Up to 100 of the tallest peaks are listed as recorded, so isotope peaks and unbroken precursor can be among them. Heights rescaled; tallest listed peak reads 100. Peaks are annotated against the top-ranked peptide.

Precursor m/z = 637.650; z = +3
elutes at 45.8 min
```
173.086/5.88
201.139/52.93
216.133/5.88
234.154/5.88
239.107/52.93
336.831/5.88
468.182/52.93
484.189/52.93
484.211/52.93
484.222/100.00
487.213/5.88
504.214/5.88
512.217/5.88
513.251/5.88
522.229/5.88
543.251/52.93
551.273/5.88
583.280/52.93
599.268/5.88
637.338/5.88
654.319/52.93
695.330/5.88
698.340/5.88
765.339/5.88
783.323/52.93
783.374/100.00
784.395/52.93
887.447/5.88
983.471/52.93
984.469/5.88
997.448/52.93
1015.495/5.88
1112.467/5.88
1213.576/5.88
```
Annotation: {"783.37": "y7", "484.21": "y4", "583.28": "y5", "654.32": "y6", "983.47": "y9", "216.13": "y2-H2O", "234.15": "y2", "765.34": "y7-H2O", "984.47": "y9 13C", "1015.50": "b10", "1213.58": "y11"}
Rank 1: VNQIGSVTESIEAVSM[Dioxidation]SK - 40%
Measured neutral mass: 1909.928 Da

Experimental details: Material from Lolium multiflorum was analysed. Recorded for this sample: material: root. The peptides result from digestion with trypsin. The instrument used was TripleTOF 6600.